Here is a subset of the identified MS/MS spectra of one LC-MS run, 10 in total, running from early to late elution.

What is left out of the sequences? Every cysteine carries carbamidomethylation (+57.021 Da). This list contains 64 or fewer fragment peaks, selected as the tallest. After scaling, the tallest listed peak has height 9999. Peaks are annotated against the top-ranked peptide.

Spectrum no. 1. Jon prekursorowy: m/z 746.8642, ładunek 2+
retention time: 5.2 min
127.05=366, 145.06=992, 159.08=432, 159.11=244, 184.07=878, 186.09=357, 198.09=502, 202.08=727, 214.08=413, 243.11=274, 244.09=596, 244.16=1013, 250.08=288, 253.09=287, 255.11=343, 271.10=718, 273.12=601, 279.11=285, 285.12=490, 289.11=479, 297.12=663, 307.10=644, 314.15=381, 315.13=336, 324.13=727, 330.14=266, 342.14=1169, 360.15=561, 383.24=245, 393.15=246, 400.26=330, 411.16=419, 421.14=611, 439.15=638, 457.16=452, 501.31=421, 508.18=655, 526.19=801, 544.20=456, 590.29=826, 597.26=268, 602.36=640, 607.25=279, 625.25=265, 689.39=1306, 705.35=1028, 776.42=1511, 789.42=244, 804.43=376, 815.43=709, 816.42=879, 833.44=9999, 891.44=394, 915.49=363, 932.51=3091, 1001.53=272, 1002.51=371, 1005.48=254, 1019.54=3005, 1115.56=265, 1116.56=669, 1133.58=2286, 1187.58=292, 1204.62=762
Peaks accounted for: [(244.16, "y2+"), (400.26, "y3+"), (501.31, "y4+"), (602.36, "y5+"), (689.39, "y6+"), (776.42, "y7+"), (833.44, "y8+"), (932.51, "y9+"), (1019.54, "y10+"), (1133.58, "y11+"), (1204.62, "y12+"), (145.06, "b2+"), (202.08, "b3+"), (289.11, "b4+"), (360.15, "b5+"), (383.24, "y3-NH3+"), (815.43, "y8-H2O+"), (816.42, "y8-NH3+"), (915.49, "y9-NH3+"), (1001.53, "y10-H2O+"), (1002.51, "y10-NH3+"), (1115.56, "y11-H2O+"), (1116.56, "y11-NH3+"), (127.05, "b2-H2O+"), (184.07, "b3-H2O+"), (271.10, "b4-H2O+"), (342.14, "b5-H2O+"), (457.16, "b6-NH3+"), (544.20, "b7-NH3+"), (159.08, "int SA"), (186.09, "int AN"), (255.11, "int SAN-H2O"), (273.12, "int SAN"), (330.14, "int GSAN")]
Top candidate: GSGSANSVGSSTTRPK
ID confidence: probable
Mods: none
Matched intensity: 73%

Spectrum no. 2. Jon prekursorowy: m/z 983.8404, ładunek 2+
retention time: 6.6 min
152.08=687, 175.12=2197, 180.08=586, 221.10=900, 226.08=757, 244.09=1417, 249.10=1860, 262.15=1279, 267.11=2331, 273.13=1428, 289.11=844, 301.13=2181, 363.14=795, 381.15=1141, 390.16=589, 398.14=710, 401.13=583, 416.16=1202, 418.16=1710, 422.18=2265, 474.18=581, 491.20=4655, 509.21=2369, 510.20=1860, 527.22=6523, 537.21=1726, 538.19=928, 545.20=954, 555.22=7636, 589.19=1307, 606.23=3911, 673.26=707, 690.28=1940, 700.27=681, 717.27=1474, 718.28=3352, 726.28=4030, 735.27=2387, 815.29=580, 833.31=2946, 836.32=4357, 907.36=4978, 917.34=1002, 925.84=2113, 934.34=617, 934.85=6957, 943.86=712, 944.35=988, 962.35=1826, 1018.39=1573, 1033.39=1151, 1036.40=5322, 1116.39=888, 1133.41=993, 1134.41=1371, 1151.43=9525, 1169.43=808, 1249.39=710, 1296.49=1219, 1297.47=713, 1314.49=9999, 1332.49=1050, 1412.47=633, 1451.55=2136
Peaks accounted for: [(175.12, "y1+"), (262.15, "y2+"), (422.18, "y3+"), (1249.39, "y10+"), (1412.47, "y11+"), (289.11, "b3+"), (418.16, "b4+"), (555.22, "b5+"), (718.28, "b6+"), (833.31, "b7+"), (962.35, "b8+"), (1033.39, "b9+"), (491.20, "y4-H3PO4+"), (606.23, "y5-H3PO4+"), (735.27, "y6-H3PO4+"), (836.32, "y7-H3PO4+"), (907.36, "y8-H3PO4+"), (1036.40, "y9-H3PO4+"), (1151.43, "y10-H3PO4+"), (1314.49, "y11-H3PO4+"), (1451.55, "y12-H3PO4+"), (726.28, "y12-H3PO4++"), (401.13, "b4-NH3+"), (537.21, "b5-H2O+"), (538.19, "b5-NH3+"), (700.27, "b6-H2O+"), (815.29, "b7-H2O+"), (390.16, "a4+"), (527.22, "a5+"), (690.28, "a6+"), (934.85, "p-H3PO4++"), (226.08, "int NE-H2O"), (244.09, "int NE"), (249.10, "int EH-H2O"), (267.11, "int EH"), (273.13, "int HY-CO"), (301.13, "int HY"), (363.14, "int NEH-H2O"), (381.15, "int NEH"), (416.16, "int HYD"), (545.20, "int EHYD")]
Top candidate: SSNEHYDEATEDS(ph)CSR
ID confidence: secure
Mods: phosphorylation on S13
Matched intensity: 82%

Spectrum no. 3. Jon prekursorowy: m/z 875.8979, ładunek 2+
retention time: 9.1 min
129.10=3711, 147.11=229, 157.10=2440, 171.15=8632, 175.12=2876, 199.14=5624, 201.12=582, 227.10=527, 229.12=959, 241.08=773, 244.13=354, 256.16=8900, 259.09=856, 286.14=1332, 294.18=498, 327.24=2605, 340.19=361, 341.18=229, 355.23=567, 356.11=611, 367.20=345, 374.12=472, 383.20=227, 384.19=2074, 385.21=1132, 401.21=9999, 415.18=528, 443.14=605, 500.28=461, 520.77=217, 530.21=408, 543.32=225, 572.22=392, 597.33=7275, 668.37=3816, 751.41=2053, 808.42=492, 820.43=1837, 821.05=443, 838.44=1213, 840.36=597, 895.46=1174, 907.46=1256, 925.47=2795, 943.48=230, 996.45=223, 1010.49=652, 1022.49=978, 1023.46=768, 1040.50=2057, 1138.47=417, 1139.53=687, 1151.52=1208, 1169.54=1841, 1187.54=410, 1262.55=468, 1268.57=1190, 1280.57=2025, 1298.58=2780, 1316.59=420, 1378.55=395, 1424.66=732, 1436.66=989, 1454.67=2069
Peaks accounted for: [(175.12, "y1+"), (401.21, "y3+"), (500.28, "y4+"), (597.33, "y5+"), (668.37, "y6+"), (1138.47, "y10+"), (199.14, "b2+"), (256.16, "b3+"), (355.23, "b4+"), (383.20, "y3-H2O+"), (384.19, "y3-NH3+"), (751.41, "y7-H3PO4+"), (838.44, "y8-H3PO4+"), (925.47, "y9-H3PO4+"), (1040.50, "y10-H3PO4+"), (1169.54, "y11-H3PO4+"), (1298.58, "y12-H3PO4+"), (1378.55, "y12-H2O+"), (1454.67, "y14-H3PO4+"), (171.15, "a2+"), (327.24, "a4+"), (129.10, "int VG-CO"), (157.10, "int VG"), (201.12, "int VE-CO"), (227.10, "int PE"), (229.12, "int VE"), (241.08, "int EE-H2O"), (259.09, "int EE"), (286.14, "int GVE"), (294.18, "int PVP"), (356.11, "int EED-H2O"), (374.12, "int EED"), (385.21, "int VGVE"), (415.18, "int GVEE")]
Top candidate: VVGVEEDSST(ph)APVPER
ID confidence: probable
Close rivals: VVGVEEDSS(ph)TAPVPER, outside chance
Mods: phosphorylation on T10
Matched intensity: 80%

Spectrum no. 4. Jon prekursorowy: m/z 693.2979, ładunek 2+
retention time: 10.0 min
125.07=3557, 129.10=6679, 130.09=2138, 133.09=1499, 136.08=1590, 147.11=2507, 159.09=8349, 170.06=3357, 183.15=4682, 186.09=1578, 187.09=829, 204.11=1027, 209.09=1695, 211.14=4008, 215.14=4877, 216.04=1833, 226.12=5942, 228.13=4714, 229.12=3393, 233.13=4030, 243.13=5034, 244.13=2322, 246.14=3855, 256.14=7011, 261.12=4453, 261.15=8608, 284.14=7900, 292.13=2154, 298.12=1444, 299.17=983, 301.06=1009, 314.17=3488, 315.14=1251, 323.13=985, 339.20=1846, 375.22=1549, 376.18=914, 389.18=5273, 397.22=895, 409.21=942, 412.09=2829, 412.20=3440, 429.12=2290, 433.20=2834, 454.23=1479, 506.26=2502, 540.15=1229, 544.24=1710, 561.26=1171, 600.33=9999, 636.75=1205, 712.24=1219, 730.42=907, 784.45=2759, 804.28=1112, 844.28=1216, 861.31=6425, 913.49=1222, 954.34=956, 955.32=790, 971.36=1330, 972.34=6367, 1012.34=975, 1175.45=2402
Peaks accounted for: [(147.11, "y1+"), (261.15, "y2+"), (376.18, "y3+"), (433.20, "y4+"), (561.26, "y5+"), (804.28, "y6+"), (861.31, "y7+"), (1175.45, "y9+"), (636.75, "y10++"), (211.14, "b2+"), (397.22, "b3+"), (129.10, "y1-H2O+"), (130.09, "y1-NH3+"), (244.13, "y2-NH3+"), (544.24, "y5-NH3+"), (844.28, "y7-NH3+"), (971.36, "y8-H2O+"), (972.34, "y8-NH3+"), (183.15, "a2+"), (412.20, "int PWQ"), (429.12, "int QGY(ph)"), (712.24, "int PWQGY(ph)"), (136.08, "Imm-Y"), (159.09, "Imm-W"), (216.04, "Imm-Y(ph)")]
Top candidate: LPWQGY(ph)QGDNK
ID confidence: secure
Mods: phosphorylation on Y6
Matched intensity: 41%

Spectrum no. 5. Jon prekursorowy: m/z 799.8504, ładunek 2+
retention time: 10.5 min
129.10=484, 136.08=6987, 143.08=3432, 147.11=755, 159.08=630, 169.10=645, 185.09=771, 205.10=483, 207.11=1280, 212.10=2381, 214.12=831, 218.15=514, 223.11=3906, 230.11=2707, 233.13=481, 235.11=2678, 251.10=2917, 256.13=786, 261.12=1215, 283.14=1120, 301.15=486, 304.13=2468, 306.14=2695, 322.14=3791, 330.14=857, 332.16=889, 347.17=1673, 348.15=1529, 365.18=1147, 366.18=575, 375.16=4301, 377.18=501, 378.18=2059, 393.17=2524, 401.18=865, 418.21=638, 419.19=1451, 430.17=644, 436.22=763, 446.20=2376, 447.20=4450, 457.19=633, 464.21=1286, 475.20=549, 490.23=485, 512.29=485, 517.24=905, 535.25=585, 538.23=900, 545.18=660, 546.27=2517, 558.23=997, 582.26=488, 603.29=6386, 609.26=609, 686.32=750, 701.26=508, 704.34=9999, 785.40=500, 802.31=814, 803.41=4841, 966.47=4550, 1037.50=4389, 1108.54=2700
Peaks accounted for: [(147.11, "y1+"), (218.15, "y2+"), (378.18, "y3+"), (545.18, "y4+"), (701.26, "y6+"), (802.31, "y7+"), (143.08, "b2+"), (230.11, "b3+"), (393.17, "b4+"), (464.21, "b5+"), (535.25, "b6+"), (129.10, "y1-H2O+"), (447.20, "y4-H3PO4+"), (546.27, "y5-H3PO4+"), (603.29, "y6-H3PO4+"), (704.34, "y7-H3PO4+"), (803.41, "y8-H3PO4+"), (966.47, "y9-H3PO4+"), (1037.50, "y10-H3PO4+"), (1108.54, "y11-H3PO4+"), (212.10, "b3-H2O+"), (375.16, "b4-H2O+"), (446.20, "b5-H2O+"), (517.24, "b6-H2O+"), (365.18, "a4+"), (436.22, "a5+"), (159.08, "int AS"), (207.11, "int YA-CO"), (223.11, "int SY-CO"), (235.11, "int YA"), (251.10, "int SY"), (304.13, "int ASY-H2O"), (306.14, "int YAA"), (322.14, "int ASY"), (136.08, "Imm-Y")]
Top candidate: AASYAAYVTGVS(ph)CAK
ID confidence: secure
Mods: phosphorylation on S12
Matched intensity: 81%

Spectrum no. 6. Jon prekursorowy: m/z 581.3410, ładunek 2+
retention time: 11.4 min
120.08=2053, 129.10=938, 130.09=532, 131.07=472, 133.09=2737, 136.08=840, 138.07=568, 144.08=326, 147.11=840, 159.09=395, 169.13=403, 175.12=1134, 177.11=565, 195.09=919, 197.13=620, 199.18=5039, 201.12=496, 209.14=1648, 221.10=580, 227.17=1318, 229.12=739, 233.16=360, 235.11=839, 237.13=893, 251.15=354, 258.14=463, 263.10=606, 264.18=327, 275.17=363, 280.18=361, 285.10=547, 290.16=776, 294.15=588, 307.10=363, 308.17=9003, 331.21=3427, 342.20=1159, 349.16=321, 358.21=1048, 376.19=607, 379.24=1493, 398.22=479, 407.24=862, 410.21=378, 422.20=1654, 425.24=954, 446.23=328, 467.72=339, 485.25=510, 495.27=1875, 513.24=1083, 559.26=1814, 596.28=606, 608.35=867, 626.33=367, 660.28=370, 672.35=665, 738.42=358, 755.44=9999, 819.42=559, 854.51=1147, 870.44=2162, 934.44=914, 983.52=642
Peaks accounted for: [(175.12, "y1+"), (331.21, "y3+"), (446.23, "y4+"), (755.44, "y7+"), (854.51, "y8+"), (308.17, "b3+"), (407.24, "b4+"), (738.42, "y7-NH3+"), (290.16, "b3-H2O+"), (280.18, "a3+"), (379.24, "a4+"), (294.15, "int GHV"), (425.24, "int PVLD")]
Top candidate: LGHVPVLDVGR
ID confidence: secure
Mods: none
Matched intensity: 40%

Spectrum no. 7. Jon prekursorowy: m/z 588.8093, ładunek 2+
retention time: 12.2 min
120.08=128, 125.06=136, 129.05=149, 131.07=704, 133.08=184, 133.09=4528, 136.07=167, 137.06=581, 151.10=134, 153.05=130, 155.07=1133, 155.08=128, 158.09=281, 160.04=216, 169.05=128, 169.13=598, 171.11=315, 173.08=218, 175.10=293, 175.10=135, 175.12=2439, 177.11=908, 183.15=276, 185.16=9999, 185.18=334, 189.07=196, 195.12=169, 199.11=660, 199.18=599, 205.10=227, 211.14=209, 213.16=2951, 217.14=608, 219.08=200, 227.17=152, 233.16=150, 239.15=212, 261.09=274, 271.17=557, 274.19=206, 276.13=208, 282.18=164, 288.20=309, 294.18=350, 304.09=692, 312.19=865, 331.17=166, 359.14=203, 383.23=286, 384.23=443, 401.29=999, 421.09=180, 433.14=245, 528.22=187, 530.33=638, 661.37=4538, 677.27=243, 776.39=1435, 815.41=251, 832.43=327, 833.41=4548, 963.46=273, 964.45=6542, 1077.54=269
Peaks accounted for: [(175.12, "y1+"), (288.20, "y2+"), (401.29, "y3+"), (530.33, "y4+"), (661.37, "y5+"), (776.39, "y6+"), (833.41, "y7+"), (964.45, "y8+"), (1077.54, "y9+"), (213.16, "b2+"), (158.09, "y1-NH3+"), (271.17, "y2-NH3+"), (815.41, "y7-H2O+"), (185.16, "a2+"), (189.07, "int MG"), (199.18, "int LL-CO"), (227.17, "int LL"), (261.09, "int ME"), (304.09, "int MGN(deam)"), (433.14, "int GN(deam)ME")]
Top candidate: VIMGN(deam)MELLR
ID confidence: secure
Mods: deamidation on N5
Matched intensity: 68%

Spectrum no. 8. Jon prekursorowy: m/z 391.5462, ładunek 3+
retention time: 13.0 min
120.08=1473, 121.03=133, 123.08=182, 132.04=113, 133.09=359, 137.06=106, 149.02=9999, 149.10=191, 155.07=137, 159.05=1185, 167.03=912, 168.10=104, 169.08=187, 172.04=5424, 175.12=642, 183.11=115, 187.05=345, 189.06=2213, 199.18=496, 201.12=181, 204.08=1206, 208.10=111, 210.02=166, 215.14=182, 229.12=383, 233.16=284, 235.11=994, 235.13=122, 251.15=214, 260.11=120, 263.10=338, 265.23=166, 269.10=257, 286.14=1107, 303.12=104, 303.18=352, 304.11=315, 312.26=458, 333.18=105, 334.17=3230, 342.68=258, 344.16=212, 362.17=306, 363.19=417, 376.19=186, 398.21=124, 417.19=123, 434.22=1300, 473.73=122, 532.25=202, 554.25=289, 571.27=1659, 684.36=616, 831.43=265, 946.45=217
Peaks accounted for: [(175.12, "y1+"), (303.18, "y2+"), (434.22, "y3+"), (571.27, "y4+"), (286.14, "y4++"), (684.36, "y5+"), (342.68, "y5++"), (831.43, "y6+"), (946.45, "y7+"), (473.73, "y7++"), (417.19, "y3-NH3+"), (554.25, "y4-NH3+"), (334.17, "y5-NH3++"), (199.18, "a2+"), (376.19, "int LDF"), (120.08, "Imm-F")]
Top candidate: ILDFLHMQR
ID confidence: secure
Mods: none
Matched intensity: 30%

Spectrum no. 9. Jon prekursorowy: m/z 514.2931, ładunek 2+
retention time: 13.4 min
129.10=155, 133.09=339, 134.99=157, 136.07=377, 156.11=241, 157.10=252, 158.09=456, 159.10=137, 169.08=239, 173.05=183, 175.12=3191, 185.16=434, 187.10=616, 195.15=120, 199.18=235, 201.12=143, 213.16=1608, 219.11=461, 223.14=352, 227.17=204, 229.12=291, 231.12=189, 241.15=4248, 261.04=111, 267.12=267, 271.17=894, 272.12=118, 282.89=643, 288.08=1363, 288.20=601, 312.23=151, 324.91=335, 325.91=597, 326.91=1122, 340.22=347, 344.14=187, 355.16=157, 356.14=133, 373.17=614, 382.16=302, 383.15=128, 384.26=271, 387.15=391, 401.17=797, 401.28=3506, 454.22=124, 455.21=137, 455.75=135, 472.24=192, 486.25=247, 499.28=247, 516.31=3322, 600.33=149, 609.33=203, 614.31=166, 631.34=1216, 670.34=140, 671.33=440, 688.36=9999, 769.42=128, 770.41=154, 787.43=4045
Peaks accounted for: [(175.12, "y1+"), (288.20, "y2+"), (401.28, "y3+"), (516.31, "y4+"), (631.34, "y5+"), (688.36, "y6+"), (787.43, "y7+"), (241.15, "b2+"), (340.22, "b3+"), (158.09, "y1-NH3+"), (271.17, "y2-NH3+"), (384.26, "y3-NH3+"), (499.28, "y4-NH3+"), (614.31, "y5-NH3+"), (670.34, "y6-H2O+"), (671.33, "y6-NH3+"), (769.42, "y7-H2O+"), (223.14, "b2-H2O+"), (213.16, "a2+"), (312.23, "a3+"), (129.10, "int VG-CO"), (157.10, "int VG"), (173.05, "int GD"), (199.18, "int LL-CO"), (201.12, "int DL-CO"), (227.17, "int LL"), (229.12, "int DL"), (272.12, "int VGD"), (288.08, "int GDD"), (344.14, "int DDL"), (387.15, "int VGDD"), (401.17, "int GDDL")]
Top candidate: (fo)-VIVGDDLLR
ID confidence: probable
Mods: formylation on the N-terminus
Matched intensity: 81%

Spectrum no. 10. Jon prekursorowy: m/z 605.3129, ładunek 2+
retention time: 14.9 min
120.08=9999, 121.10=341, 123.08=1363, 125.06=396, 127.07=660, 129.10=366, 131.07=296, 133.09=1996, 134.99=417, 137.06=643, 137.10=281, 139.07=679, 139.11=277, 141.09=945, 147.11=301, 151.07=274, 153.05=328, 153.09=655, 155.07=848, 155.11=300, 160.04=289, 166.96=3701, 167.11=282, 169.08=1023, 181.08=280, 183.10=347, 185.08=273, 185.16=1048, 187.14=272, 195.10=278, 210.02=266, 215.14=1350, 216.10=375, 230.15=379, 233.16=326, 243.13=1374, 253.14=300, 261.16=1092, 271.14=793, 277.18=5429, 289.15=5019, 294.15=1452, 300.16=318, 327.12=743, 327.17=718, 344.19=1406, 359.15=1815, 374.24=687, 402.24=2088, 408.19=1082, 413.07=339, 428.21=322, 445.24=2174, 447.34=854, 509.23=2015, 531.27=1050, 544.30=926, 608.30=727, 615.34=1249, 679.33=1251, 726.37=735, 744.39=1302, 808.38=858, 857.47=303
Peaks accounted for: [(147.11, "y1+"), (294.15, "y2+"), (408.19, "y3+"), (509.23, "y4+"), (608.30, "y5+"), (679.33, "y6+"), (808.38, "y7+"), (289.15, "b2+"), (402.24, "b3+"), (531.27, "b4+"), (129.10, "y1-H2O+"), (230.15, "y2-CH4SO+"), (344.19, "y3-CH4SO+"), (445.24, "y4-CH4SO+"), (544.30, "y5-CH4SO+"), (615.34, "y6-CH4SO+"), (744.39, "y7-CH4SO+"), (857.47, "y8-CH4SO+"), (271.14, "b2-H2O+"), (261.16, "a2+"), (374.24, "a3+"), (216.10, "int TN"), (243.13, "int LE"), (300.16, "int EAV"), (120.08, "Imm-F")]
Top candidate: (fo)-LFLEAVTNM(ox)K
ID confidence: probable
Mods: formylation on the N-terminus and oxidation on M9
Matched intensity: 55%

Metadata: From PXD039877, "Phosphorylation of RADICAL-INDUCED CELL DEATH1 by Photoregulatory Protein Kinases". The material is from Arabidopsis thaliana. Experimental condition: material: recombinant GST-RCD1 protein; treatment: in vitro kinase assay with GST-PPK2; extract: TiO2 phosphopeptide enrichment. Digest: trypsin. Run on Q Exactive HF, fragmented with HCD.